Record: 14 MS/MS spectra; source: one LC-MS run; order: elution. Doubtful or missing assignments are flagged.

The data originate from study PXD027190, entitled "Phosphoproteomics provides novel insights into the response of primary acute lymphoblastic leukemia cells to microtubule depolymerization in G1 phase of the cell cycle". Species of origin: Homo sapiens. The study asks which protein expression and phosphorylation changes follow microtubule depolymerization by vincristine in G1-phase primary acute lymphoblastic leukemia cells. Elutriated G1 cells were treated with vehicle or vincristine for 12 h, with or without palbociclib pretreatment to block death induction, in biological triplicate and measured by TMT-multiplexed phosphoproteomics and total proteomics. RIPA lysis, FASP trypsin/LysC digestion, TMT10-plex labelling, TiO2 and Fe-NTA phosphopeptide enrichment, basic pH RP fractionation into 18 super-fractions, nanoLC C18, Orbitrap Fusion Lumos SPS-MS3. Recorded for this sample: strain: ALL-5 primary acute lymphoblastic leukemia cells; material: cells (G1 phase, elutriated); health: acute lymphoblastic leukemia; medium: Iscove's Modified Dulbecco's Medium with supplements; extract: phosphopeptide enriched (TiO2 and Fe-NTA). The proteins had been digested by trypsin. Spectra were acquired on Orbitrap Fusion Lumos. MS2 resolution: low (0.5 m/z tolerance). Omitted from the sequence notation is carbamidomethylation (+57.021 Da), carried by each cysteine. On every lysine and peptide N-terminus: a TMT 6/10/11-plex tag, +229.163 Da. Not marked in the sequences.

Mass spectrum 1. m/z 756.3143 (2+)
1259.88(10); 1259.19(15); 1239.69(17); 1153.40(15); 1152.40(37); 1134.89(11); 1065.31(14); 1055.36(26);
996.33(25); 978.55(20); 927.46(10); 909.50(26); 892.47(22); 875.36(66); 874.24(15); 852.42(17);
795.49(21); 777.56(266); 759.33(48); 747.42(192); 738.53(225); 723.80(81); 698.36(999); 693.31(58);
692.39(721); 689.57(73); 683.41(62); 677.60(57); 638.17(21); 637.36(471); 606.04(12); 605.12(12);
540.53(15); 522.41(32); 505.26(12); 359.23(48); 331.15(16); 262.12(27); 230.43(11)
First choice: EYDTGGGSSS[Phospho]SR
Certainty: uncertain
Competing matches: EYDTGGGSS[Phospho]SSR (outside chance); EYDTGGGS[Phospho]SSSR (outside chance); EYDTGGGSSSS[Phospho]R (outside chance)
From protein: RNA-binding protein 15 (RBM15, Q96T37)
Assigned peaks (top candidate): 637.36 b3, 777.56 b5-H2O or y9-H3PO4, 738.53 b4, 747.42 precursor-H2O²⁺, 875.36 y9, 359.23 b1, 1152.40 b10-H3PO4, 522.41 b2, 262.12 y2, 1055.36 y11-H3PO4, 909.50 b7, 996.33 b8, 892.47 y10-H3PO4, 638.17 b3+i, 795.49 b5, 1239.69 b11-H3PO4, 852.42 b6, 505.26 y5-H3PO4

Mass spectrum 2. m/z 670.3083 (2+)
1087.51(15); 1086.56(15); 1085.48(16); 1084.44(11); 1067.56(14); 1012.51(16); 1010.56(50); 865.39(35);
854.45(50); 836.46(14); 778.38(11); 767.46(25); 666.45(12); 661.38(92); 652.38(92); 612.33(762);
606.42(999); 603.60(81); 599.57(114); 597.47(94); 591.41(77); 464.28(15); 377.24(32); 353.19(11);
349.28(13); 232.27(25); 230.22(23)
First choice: FSTTTSSS[Phospho]GR
Certainty: uncertain
Competing matches: FSTTTSS[Phospho]SGR (outside chance); FSTTTS[Phospho]SSGR (outside chance)
From protein: Protein AF-17 (MLLT6, P55198)
Assigned peaks (top candidate): 661.38 precursor-H2O²⁺, 854.45 b6, 1010.56 b8-H3PO4, 865.39 y9-H3PO4, 377.24 b1, 232.27 y2, 767.46 b5, 464.28 b2, 836.46 b6-H2O, 1067.56 b9-H3PO4, 349.28 a1, 778.38 y8-H3PO4

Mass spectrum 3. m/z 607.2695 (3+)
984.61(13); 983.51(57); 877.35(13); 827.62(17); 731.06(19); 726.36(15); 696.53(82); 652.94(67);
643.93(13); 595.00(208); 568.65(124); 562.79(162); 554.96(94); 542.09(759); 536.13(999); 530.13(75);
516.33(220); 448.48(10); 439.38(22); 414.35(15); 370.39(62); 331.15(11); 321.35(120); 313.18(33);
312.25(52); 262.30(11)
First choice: GNDPLTSS[Phospho]PGRS[Phospho]SR
Certainty: uncertain
Competing matches: GNDPLTS[Phospho]SPGRS[Phospho]SR (outside chance); GNDPLTSS[Phospho]PGRSS[Phospho]R (outside chance)
From protein: DNA replication licensing factor MCM2 (MCM2, P49736)
Assigned peaks (top candidate): 516.33 b3, 321.35 y6-H3PO4²⁺, 696.53 b11²⁺, 652.94 y11²⁺, 370.39 y6²⁺, 983.51 b8-H3PO4, 984.61 b8-H3PO4+i

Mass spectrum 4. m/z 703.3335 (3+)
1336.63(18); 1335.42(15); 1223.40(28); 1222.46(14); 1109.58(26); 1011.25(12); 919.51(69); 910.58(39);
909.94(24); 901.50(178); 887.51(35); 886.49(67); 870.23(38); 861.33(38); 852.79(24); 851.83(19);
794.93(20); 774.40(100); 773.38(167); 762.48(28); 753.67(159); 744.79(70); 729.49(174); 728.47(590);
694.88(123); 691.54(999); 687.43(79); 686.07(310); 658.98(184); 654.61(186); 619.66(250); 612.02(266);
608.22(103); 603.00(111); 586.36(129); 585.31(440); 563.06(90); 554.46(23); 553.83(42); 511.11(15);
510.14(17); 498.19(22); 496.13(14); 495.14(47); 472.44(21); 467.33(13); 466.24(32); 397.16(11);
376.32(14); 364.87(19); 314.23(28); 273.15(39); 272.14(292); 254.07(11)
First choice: NQQQPS[Phospho]TELSTPTDPR
Certainty: favoured
Competing matches: NQQQPST[Phospho]ELSTPTDPR (outside chance)
From protein: Zinc finger CCCH domain-containing protein 6 (ZC3H6, P61129)
Assigned peaks (top candidate): 728.47 b4, 585.31 y5, 272.14 y2, 612.02 b8²⁺, 619.66 b9-H3PO4²⁺, 729.49 b4+i, 773.38 y7, 586.36 y5+i, 603.00 b8-H2O²⁺, 774.40 y7+i, 563.06 b8-H3PO4²⁺, 886.49 y8, 861.33 b13²⁺, 870.23 b14-H3PO4²⁺, 887.51 y8+i, 909.94 b14-H2O²⁺, 472.44 b2, 1222.46 b8

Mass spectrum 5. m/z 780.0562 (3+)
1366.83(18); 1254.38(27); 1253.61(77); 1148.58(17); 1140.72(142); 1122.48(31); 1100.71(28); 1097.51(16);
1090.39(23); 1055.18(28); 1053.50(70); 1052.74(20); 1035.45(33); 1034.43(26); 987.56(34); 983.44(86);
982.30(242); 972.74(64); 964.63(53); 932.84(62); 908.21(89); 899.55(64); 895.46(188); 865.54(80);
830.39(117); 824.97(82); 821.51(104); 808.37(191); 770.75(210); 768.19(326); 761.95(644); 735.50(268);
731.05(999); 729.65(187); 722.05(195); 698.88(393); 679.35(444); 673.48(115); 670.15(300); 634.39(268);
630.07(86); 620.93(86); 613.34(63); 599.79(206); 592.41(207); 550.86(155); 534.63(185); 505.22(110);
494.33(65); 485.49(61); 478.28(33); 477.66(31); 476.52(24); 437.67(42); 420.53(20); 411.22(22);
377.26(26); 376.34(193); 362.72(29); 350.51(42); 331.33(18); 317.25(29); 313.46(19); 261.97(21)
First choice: RTGS[Phospho]SSSILSASSESSEK
Certainty: uncertain
Competing matches: RTGSS[Phospho]SSILSASSESSEK (outside chance); RT[Phospho]GSSSSILSASSESSEK (outside chance); RTGSSS[Phospho]SILSASSESSEK (outside chance)
From protein: Adenomatous polyposis coli protein (APC, P25054)
Assigned peaks (top candidate): 761.95 y13-H2O²⁺, 679.35 y4, 670.15 b11-H2O²⁺, 634.39 b10-H2O²⁺, 982.30 y7 or b17²⁺, 770.75 y13²⁺, 592.41 y3, 599.79 b9²⁺, 376.34 y1, 808.37 y5, 895.46 y6, 550.86 b9-H3PO4²⁺, 1140.72 y9, 830.39 b14²⁺, 673.48 b12-H3PO4²⁺, 505.22 y2, 821.51 b14-H2O²⁺, 630.07 b11-H3PO4²⁺, 824.97 b15-H3PO4²⁺, 1253.61 y10, 1053.50 y8, 494.33 b8-H3PO4²⁺, 613.34 b4-H3PO4, 932.84 b17-H3PO4²⁺, 437.67 b7-H3PO4²⁺, 987.56 b8-H3PO4, 1035.45 y8-H2O, 1122.48 y9-H2O, 1100.71 b9-H3PO4, 377.26 y1+i, 1366.83 y11

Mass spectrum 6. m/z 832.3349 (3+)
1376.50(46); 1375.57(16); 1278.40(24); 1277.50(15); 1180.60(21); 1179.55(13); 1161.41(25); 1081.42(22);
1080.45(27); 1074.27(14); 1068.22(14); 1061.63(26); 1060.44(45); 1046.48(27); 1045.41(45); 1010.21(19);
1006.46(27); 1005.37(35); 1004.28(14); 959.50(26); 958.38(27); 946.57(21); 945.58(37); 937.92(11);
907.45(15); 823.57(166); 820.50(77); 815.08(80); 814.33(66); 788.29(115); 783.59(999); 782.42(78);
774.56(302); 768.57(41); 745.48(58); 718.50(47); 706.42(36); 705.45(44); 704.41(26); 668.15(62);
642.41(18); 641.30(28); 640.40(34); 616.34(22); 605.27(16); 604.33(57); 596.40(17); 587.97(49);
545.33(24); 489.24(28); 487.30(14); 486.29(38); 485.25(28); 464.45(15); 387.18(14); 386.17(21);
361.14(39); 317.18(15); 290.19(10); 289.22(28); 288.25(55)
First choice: SPMAESLDGGCSS[Phospho]SSEDQGER
Certainty: uncertain
Competing matches: SPMAESLDGGCS[Phospho]SSSEDQGER (outside chance); SPMAESLDGGCSSS[Phospho]SEDQGER (outside chance)
From protein: Transcription factor 20 (TCF20, Q9UGU0)
Assigned peaks (top candidate): 783.59 y15-H3PO4²⁺, 774.56 b20³⁺, 823.57 y15-H2O²⁺, 820.50 y7, 668.15 b11²⁺, 745.48 b5, 604.33 y5, 587.97 b10²⁺, 718.50 y13²⁺, 1060.44 b8, 361.14 y3, 945.58 b7, 489.24 y4, 1061.63 b8+i, 1161.41 y10, 545.33 b3, 616.34 b4, 605.27 y5+i

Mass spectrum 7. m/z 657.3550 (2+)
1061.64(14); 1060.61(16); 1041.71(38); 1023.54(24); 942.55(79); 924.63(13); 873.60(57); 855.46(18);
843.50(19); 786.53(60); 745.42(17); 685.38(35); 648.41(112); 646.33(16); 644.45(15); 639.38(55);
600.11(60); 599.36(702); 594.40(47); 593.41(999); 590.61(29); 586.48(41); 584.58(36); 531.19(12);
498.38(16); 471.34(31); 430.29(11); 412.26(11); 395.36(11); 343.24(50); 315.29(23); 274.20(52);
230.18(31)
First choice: IQTLTSS[Phospho]VR
Certainty: favoured
Competing matches: IQTLTS[Phospho]SVR (outside chance)
From protein: NADPH--cytochrome P450 reductase (POR, P16435)
Assigned peaks (top candidate): 648.41 precursor-H2O²⁺, 942.55 b7-H3PO4, 786.53 b5, 274.20 y2, 1041.71 b8-H3PO4, 685.38 b4, 471.34 b2, 1023.54 b7-NH3, 315.29 a1, 745.42 y7-H3PO4, 644.45 y6-H3PO4, 430.29 y4-H3PO4

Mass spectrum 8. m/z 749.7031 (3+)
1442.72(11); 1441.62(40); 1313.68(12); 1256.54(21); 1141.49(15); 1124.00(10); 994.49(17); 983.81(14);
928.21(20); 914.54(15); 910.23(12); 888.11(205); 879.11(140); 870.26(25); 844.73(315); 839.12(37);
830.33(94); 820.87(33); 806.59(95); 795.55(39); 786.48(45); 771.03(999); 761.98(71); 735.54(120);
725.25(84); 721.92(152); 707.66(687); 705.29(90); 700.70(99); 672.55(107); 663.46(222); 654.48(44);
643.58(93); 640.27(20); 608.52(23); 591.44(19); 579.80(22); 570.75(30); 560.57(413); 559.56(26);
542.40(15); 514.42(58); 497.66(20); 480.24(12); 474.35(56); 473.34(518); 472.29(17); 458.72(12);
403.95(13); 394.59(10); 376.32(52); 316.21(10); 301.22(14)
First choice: GNIET[Phospho]TSEDGQVFSPK
Certainty: uncertain
Competing matches: GNIETTS[Phospho]EDGQVFSPK (outside chance); GNIETT[Phospho]SEDGQVFSPK (outside chance)
From protein: Zinc finger CCCH domain-containing protein 13 (ZC3H13, Q5T200)
Assigned peaks (top candidate): 771.03 b12²⁺, 707.66 y4, 473.34 y2, 560.57 y3, 844.73 b13²⁺, 888.11 b14²⁺, 879.11 b14-H2O²⁺, 672.55 b11-H3PO4²⁺, 806.59 y5, 643.58 b4, 761.98 b12-H2O²⁺, 514.42 b3, 474.35 y2+i, 376.32 y1, 1441.62 b11, 795.55 b13-H3PO4²⁺, 839.12 b14-H3PO4²⁺, 608.52 b10-H3PO4²⁺, 579.80 b9-H3PO4²⁺, 1256.54 b9, 914.54 b7-H3PO4, 1313.68 b10

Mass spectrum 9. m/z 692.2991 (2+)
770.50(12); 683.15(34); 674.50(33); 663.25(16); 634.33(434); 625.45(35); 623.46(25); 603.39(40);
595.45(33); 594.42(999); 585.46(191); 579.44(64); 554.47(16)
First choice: GGPIS[Phospho]FSS[Phospho]SR
Certainty: outside chance
Competing matches: GGPIS[Phospho]FSSS[Phospho]R (outside chance); GGPIS[Phospho]FS[Phospho]SSR (outside chance)
Assigned peaks (top candidate): 623.46 b5-H3PO4, 770.50 b6-H3PO4

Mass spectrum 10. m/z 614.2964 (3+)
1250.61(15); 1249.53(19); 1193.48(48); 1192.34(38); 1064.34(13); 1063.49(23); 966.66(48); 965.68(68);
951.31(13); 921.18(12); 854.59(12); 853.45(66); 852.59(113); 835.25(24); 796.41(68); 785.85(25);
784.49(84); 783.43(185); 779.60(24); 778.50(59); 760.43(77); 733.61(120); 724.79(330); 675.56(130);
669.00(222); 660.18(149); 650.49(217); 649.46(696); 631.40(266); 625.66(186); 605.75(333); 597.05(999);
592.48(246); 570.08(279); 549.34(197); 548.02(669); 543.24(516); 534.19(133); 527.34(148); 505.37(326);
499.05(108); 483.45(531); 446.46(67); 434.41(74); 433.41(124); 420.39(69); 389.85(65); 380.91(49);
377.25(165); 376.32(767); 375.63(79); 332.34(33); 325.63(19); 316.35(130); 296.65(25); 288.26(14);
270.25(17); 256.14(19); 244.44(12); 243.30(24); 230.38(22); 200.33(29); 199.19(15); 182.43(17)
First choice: SSS[Phospho]VLS[Phospho]LEGSEK
Certainty: uncertain
Competing matches: SS[Phospho]SVLS[Phospho]LEGSEK (outside chance); S[Phospho]SSVLS[Phospho]LEGSEK (outside chance); SS[Phospho]S[Phospho]VLSLEGSEK (outside chance)
From protein: Pleckstrin homology domain-containing family G member 3 (PLEKHG3, A1L390)
Assigned peaks (top candidate): 597.05 b8²⁺, 376.32 y1, 649.46 y4, 548.02 b8-H3PO4²⁺, 483.45 b7-H3PO4²⁺, 543.24 a3, 724.79 b11-H2O²⁺ or b11-NH3²⁺, 505.37 y2, 631.40 y4-H2O, 592.48 y3, 669.00 b10²⁺, 650.49 y4+i, 625.66 b9²⁺, 783.43 b5, 377.25 y1+i, 733.61 b11²⁺, 784.49 b5+i, 760.43 y5-H2O, 965.68 b7-H3PO4, 446.46 y6²⁺, 389.85 y5²⁺, 778.50 y5, 966.66 b7-H3PO4+i, 296.65 y3²⁺, 779.60 y5+i, 1063.49 b7, 1249.53 b9, 1250.61 b9+i, 1064.34 b7+i

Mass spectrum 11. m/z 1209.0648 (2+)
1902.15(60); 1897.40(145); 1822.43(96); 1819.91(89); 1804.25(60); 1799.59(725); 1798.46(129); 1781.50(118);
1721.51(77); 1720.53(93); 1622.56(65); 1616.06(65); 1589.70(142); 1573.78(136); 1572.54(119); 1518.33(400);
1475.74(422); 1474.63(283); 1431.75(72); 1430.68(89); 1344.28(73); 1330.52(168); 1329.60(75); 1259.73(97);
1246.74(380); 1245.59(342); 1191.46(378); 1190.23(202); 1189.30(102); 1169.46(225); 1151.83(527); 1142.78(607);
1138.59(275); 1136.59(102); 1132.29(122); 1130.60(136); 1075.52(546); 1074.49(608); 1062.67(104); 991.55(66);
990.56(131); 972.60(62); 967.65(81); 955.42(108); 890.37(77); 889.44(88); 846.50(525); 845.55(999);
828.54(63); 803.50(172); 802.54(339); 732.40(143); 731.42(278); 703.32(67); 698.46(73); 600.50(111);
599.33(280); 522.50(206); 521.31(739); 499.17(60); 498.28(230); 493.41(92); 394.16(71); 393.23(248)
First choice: YQPLASTAS[Phospho]DNDFVTPEPR
Certainty: probable
Competing matches: YQPLAST[Phospho]ASDNDFVTPEPR (outside chance)
Modified residues: phosphorylation on S9
Theoretical neutral mass: 2416.1151 Da
Mass error: -0.0 ppm
Matched intensity: 48%
From protein: Condensin complex subunit 1 (NCAPD2, Q15021)
Assigned peaks (top candidate): 845.55 y7, 521.31 b2, 1074.49 y9, 846.50 y7+i, 1245.59 b10-H3PO4, 802.54 b5, 1474.63 b12-H3PO4, 599.33 y5, 731.42 b4, 393.23 b1, 498.28 y4, 522.50 b2+i, 803.50 b5+i, 732.40 b4+i, 1130.60 b9-H3PO4, 990.56 b7, 600.50 y5+i, 493.41 a2, 1430.68 y13-H3PO4, 889.44 b6, 1329.60 y12-H3PO4, 698.46 y6, 1431.75 y13-H3PO4+i, 394.16 b1+i, 703.32 a4, 991.55 b7+i, 828.54 y7-NH3, 972.60 b7-H2O, 499.17 y4+i

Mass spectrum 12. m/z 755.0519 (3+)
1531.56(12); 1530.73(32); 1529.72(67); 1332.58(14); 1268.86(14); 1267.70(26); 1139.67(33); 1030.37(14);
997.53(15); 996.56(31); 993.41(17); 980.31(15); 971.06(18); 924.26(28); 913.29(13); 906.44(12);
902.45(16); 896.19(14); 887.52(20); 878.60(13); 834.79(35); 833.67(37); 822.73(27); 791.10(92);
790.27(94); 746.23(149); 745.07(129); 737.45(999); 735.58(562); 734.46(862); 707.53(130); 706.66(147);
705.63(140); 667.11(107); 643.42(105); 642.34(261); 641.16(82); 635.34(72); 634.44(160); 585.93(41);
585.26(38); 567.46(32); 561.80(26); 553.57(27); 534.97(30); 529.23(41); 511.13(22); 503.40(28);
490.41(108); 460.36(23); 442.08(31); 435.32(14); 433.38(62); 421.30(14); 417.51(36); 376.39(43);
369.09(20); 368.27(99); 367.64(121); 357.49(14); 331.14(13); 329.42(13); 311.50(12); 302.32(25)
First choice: TES[Phospho]LPSSQQYVPFGGK
Certainty: probable
Competing matches: TESLPS[Phospho]SQQYVPFGGK (outside chance)
Modified residues: phosphorylation on S3
Theoretical neutral mass: 2262.1339 Da
Mass error: -0.0 ppm
Matched intensity: 40%
From protein: Rho guanine nucleotide exchange factor TIAM1 (TIAM1, Q13009)
Assigned peaks (top candidate): 734.46 y5, 642.34 b4-H3PO4, 634.44 b9²⁺, 367.64 y5²⁺, 490.41 y3, 667.11 b10-H3PO4²⁺, 643.42 b4-H3PO4+i, 1529.72 b11, 433.38 y2, 376.39 y1, 529.23 b3-H3PO4, 585.26 b9-H3PO4²⁺, 833.67 y6, 417.51 y6²⁺, 1139.67 b8, 1530.73 b11+i, 996.56 y7, 1267.70 b9, 460.36 b2, 997.53 y7+i, 1268.86 b9+i

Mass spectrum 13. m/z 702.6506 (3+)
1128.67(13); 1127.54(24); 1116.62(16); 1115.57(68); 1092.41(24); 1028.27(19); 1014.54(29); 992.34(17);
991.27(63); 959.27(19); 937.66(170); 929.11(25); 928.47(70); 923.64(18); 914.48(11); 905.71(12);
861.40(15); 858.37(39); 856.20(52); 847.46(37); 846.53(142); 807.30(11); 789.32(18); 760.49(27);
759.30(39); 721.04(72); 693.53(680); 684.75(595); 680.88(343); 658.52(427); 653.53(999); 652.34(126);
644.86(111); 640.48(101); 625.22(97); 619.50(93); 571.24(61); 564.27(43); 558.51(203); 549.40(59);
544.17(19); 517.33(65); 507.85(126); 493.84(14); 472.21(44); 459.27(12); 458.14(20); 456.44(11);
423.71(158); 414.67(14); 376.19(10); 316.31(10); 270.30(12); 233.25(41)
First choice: ILDQM[Oxidation]PATPSS[Phospho]PM[Oxidation]YVD
Certainty: favoured
Competing matches: ILDQM[Oxidation]PATPSSPM[Oxidation]Y[Phospho]VD (outside chance)
From protein: Dual specificity mitogen-activated protein kinase kinase 4 (MAP2K4, P45985)
Assigned peaks (top candidate): 684.75 b11-H3PO4²⁺, 558.51 b8²⁺, 937.66 b14²⁺, 423.71 b5²⁺, 846.53 b5, 507.85 b7²⁺, 640.48 y5, 928.47 b14-H2O²⁺, 1115.57 b8, 991.27 y8, 571.24 b3, 549.40 b8-H2O²⁺, 856.20 b13²⁺, 233.25 y2, 759.30 y13-H2O²⁺, 847.46 b5+i, 1014.54 b7, 1092.41 y9, 992.34 y8+i, 1116.62 b8+i

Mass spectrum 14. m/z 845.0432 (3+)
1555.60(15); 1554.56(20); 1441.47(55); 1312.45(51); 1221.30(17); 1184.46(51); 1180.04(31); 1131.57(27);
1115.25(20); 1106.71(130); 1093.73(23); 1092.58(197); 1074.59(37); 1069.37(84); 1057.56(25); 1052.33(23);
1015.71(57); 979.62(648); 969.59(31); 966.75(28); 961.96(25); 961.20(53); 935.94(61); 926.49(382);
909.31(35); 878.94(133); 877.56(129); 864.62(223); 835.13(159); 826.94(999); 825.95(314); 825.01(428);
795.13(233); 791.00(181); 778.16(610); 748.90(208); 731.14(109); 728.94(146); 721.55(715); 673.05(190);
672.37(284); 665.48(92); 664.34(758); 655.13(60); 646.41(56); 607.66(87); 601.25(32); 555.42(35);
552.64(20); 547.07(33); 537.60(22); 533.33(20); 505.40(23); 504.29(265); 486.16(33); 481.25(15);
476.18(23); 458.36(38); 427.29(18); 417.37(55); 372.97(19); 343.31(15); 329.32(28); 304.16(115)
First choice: VENGS[Phospho]LCDQEIDSICSIER
Certainty: secure
Modified residues: phosphorylation on S5
Theoretical neutral mass: 2532.1076 Da
Mass error: +0.1 ppm
Matched intensity: 61%
From protein: Phosphatidylinositol 3,4,5-trisphosphate 3-phosphatase and dual-specificity protein phosphatase PTEN (PTEN, P60484)
Assigned peaks: 664.34 y5, 721.55 b10²⁺, 979.62 y8, 778.16 b11²⁺, 926.49 b14-H2O²⁺, 672.37 b10-H3PO4²⁺, 504.29 y4, 864.62 y7, 1092.58 y9, 728.94 b11-H3PO4²⁺, 878.94 b13²⁺, 1106.71 b17-H2O²⁺, 304.16 y2, 665.48 y5+i, 607.66 b9-H3PO4²⁺, 1069.37 b7, 1015.71 b15²⁺, 646.41 y5-H2O, 1441.47 b10, 417.37 y3, 1312.45 b9, 1184.46 b8, 458.36 b2, 1074.59 y9-H2O, 555.42 b3-NH3, 909.31 b6, 547.07 y9²⁺, 1180.04 b18²⁺, 329.32 b1, 966.75 b15-H3PO4²⁺, 505.40 y4+i, 1093.73 y9+i, 1554.56 b11, 1555.60 b11+i